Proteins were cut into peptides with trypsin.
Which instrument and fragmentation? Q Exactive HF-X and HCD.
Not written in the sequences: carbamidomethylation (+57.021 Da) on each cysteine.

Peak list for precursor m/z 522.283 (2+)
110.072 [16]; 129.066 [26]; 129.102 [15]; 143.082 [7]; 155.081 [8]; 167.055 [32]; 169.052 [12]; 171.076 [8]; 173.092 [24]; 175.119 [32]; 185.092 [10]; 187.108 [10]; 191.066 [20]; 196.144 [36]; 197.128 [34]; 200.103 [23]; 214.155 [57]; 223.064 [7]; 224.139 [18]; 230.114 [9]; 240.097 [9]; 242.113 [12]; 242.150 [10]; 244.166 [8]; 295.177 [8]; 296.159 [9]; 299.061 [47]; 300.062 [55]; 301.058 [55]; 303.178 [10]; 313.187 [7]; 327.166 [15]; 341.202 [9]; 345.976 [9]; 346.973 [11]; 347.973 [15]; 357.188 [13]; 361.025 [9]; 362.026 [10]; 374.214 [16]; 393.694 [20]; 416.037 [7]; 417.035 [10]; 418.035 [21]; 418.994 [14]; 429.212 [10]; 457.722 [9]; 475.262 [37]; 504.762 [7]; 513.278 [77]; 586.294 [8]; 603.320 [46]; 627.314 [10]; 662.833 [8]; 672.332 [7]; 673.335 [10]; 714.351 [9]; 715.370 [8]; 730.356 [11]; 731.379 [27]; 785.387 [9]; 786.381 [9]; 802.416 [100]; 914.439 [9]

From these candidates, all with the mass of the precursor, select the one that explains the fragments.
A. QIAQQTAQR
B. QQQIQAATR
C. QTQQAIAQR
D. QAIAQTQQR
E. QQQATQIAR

Answer: A

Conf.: high
Matched peaks:
175.119 y1+
303.178 y2+
374.214 y3+
475.262 y4+
603.320 y5+
731.379 y6+
802.416 y7+
242.150 b2+
313.187 b3+
357.188 y3-NH3+
586.294 y5-NH3+
714.351 y6-NH3+
785.387 y7-NH3+
224.139 b2-H2O+
295.177 b3-H2O+
296.159 b3-NH3+
214.155 a2+
513.278 precursor-H2O++
155.081 int. TA-H2O
173.092 int. TA
200.103 int. AQ
230.114 int. QT
429.212 int. AQQT